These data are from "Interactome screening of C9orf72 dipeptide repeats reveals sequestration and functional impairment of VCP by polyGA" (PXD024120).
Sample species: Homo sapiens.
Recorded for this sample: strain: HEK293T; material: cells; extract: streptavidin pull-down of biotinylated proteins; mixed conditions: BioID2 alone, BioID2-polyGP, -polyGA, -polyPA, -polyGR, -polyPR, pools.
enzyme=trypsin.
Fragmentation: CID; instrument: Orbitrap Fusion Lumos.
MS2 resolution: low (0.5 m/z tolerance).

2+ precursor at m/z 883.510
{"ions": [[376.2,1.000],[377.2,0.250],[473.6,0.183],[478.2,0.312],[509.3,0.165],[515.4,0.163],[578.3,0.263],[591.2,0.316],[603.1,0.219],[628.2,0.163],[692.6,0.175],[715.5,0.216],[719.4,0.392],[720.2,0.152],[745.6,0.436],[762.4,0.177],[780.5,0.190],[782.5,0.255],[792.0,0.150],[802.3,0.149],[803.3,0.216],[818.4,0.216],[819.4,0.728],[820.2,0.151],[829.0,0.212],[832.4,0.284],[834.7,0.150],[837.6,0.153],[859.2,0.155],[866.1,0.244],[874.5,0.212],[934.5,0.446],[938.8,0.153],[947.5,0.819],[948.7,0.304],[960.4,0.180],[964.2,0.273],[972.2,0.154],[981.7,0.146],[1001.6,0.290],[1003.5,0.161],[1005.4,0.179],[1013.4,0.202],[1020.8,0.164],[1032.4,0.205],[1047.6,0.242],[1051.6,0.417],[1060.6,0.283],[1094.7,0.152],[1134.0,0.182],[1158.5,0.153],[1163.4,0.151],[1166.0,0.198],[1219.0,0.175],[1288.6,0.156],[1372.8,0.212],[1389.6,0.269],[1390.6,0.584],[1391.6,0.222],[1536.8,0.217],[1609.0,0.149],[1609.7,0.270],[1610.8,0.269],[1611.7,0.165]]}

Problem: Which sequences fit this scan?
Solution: [+229.1629]-FTLQLDIQSDK[+229.1629] - 99%

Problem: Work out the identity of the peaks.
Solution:
y1+ 376.2
b2+ 478.2
y3+ 578.3
b3+ 591.2
b4+ 719.4
b4+ iso1 720.2
y5+ 819.4
y5+ iso1 820.2
b5+ 832.4
precursor-H2O++ 874.5
y6+ 934.5
b6+ 947.5
y7+ 1047.6
b7+ 1060.6
y9+ 1288.6
b10-H2O+ or y10-NH3+ 1372.8
y10+ 1389.6
b10+ 1390.6
b10+ iso1 1391.6